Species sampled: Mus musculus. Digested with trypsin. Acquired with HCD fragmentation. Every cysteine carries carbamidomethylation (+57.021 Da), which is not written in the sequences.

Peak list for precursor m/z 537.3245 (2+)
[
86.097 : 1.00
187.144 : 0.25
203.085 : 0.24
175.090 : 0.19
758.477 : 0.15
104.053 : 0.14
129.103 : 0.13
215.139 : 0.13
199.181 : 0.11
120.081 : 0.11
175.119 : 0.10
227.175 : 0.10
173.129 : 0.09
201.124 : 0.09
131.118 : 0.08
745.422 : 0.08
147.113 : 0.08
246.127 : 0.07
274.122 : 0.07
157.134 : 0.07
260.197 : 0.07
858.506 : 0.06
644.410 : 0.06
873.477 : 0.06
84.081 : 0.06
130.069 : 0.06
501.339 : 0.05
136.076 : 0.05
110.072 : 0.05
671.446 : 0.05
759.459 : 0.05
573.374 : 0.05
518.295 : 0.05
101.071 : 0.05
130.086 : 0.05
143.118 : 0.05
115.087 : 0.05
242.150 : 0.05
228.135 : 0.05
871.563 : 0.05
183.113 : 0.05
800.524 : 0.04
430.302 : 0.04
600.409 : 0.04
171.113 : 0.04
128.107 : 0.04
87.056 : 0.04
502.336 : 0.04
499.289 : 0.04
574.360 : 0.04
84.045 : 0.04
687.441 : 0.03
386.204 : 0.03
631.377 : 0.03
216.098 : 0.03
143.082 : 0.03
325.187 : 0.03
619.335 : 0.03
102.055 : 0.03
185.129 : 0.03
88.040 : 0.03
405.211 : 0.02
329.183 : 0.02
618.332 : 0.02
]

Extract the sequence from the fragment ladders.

Precursor: m/z 537.3245; charge: 2+; neutral mass: 1072.634 Da.

In the y series, reading runs from the C-terminus and begins at water plus a proton (19.018):
y1 147.113: +128.095 = K
y2 260.197: +113.084 = L/I
y4 430.302: +170.105 = a gap that fits A + V, or G + L/I (order open)
y5 501.339: +71.037 = A
y6 600.409: +99.070 = V
y7 671.446: +71.037 = A
y8 758.477: +87.031 = S
y9 871.563: +113.086 = L/I
What is left from the last y ion to MH+: 202.08 = a gap that fits A + M, or D + S, or T + T (order open)

Partial sequence: (202.08 Da)LSAVA(170.105 Da)LK. Any L could be I.

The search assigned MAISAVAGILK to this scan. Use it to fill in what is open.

202.08 = MA (calculated 202.078)
170.105 = GI (calculated 170.106)
Whole peptide: calculated 1072.631 Da, measured 1072.634.

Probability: 0.99
Ions assigned: 147.113 is y1, 260.197 is y2, 430.302 is y4, 501.339 is y5, 600.409 is y6, 671.446 is y7, 758.477 is y8, 871.563 is y9, 203.085 is b2, 129.103 is y1-H2O, 130.086 is y1-NH3, 175.090 is a2, 143.118 is int(AV-CO), 157.134 is int(AI-CO), 171.113 is int(AV), 173.129 is int(IS-CO), 183.113 is int(IS-H2O), 185.129 is int(AI), 199.181 is int(IL-CO), 201.124 is int(IS), 227.175 is int(IL), 228.135 is int(VAG), 242.150 is int(AVA), 329.183 is int(SAVA), 84.081 is immonium K-NH3, 86.097 is immonium L/I, 104.053 is immonium M